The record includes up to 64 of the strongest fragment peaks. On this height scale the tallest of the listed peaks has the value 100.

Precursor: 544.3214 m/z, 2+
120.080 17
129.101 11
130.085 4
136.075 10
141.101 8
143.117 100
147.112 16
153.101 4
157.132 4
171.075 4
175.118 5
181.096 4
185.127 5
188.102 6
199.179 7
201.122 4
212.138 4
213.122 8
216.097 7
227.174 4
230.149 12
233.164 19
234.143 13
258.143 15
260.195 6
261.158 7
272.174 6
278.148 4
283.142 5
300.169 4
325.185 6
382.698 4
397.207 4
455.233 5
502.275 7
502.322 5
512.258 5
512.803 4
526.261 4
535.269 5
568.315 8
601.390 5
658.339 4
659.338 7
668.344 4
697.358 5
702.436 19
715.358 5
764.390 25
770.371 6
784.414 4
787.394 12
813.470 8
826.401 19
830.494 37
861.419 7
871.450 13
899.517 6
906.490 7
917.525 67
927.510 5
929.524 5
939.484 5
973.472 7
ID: [+57.0215]-ISQTVEILK
Confidence in the match: 70%
Runners-up: nothing close
Interpreted peaks:
* 129.101 = y1-H2O
* 130.085 = y1-NH3
* 143.117 = a1
* 147.112 = y1
* 188.102 = int. SQ-CO
* 199.179 = int. IL-CO
* 201.122 = int. TV
* 216.097 = int. SQ
* 227.174 = int. IL
* 230.149 = a2
* 258.143 = b2
* 260.195 = y2
* 502.322 = y4
* 601.390 = y5
* 702.436 = y6
* 715.358 = b6
* 813.470 = y7-NH3
* 830.494 = y7
* 899.517 = y8-H2O
* 917.525 = y8

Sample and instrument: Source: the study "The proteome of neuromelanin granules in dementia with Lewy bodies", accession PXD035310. Sample source (organism): Homo sapiens. Exploratory study of the proteome of neuromelanin granules and the surrounding substantia nigra tissue, isolated by laser microdissection from post-mortem brains of dementia with Lewy bodies cases and healthy controls. Global label-free data-dependent proteomics was validated by targeted parallel reaction monitoring. Protease for the digest: trypsin. Fragmentation: HCD; instrument: Orbitrap Fusion Lumos.